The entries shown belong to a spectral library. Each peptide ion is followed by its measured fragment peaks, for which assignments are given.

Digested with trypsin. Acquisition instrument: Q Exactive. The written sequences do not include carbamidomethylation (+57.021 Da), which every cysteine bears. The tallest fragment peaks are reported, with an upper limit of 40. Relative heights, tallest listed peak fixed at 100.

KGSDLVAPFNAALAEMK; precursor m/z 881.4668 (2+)
129.102,23 [y1-H2O]
130.086,8 [y1-NH3]
136.075,8
147.113,14 [y1]
175.119,16
278.153,17 [y2]
285.155,6
330.166,11
342.177,7
359.172,14 [int(PFN)]
370.172,9 [b4-H2O]
373.171,7 [int(GSDL)]
386.239,10
388.182,26 [b4]
392.548,6
407.195,8 [y3]
430.207,11 [int(APFN)]
473.273,9
478.232,17 [y4]
501.250,19
572.300,6
572.340,10 [a6]
586.305,9 [b12^2]
591.318,16 [y5]
600.336,22 [b6]
603.325,57
614.328,7 [int(PFNAAL)]
662.353,11 [y6]
671.373,44 [b7]
685.368,7
814.407,10
847.430,10 [y8]
1029.542,15 [b10]
1091.555,100 [y10]
1100.576,47 [b11]
1162.594,75 [y11]
1171.611,19 [b12]
1261.665,16 [y12]
1570.046,7
1570.300,6
Estimated probability: 99%

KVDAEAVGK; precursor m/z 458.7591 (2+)
72.081,13 [immonium V]
82.591,4
84.081,100 [immonium K-NH3]
86.097,4
101.108,9 [a1]
129.102,72 [y1-H2O]
130.086,9 [y1-NH3]
147.113,10 [y1]
183.150,13
186.124,8 [y2-H2O]
187.072,3 [int(DA)]
187.108,3 [y2-NH3]
199.092,4
201.087,5 [int(AE)]
204.135,31 [y2]
210.161,2 [b2-H2O]
211.145,3 [b2-NH3]
228.172,3 [b2]
272.125,4 [int(AEA)]
286.141,3 [int(VDA)]
303.203,16 [y3]
316.114,9 [int(DAE)]
326.173,2 [b3-NH3]
343.199,3 [b3]
374.240,10 [y4]
387.151,24 [int(DAEA)]
399.345,3
415.184,2 [int(VDAE)]
486.220,13
503.285,3 [y5]
526.253,3 [b5-NH3]
543.281,3 [b5]
574.321,10 [y6]
586.324,2 [a6]
597.290,4 [b6-NH3]
614.314,10 [b6]
689.346,40 [y7]
788.415,26 [y8]
899.483,16
916.510,13 [precursor]
Estimated probability: 99%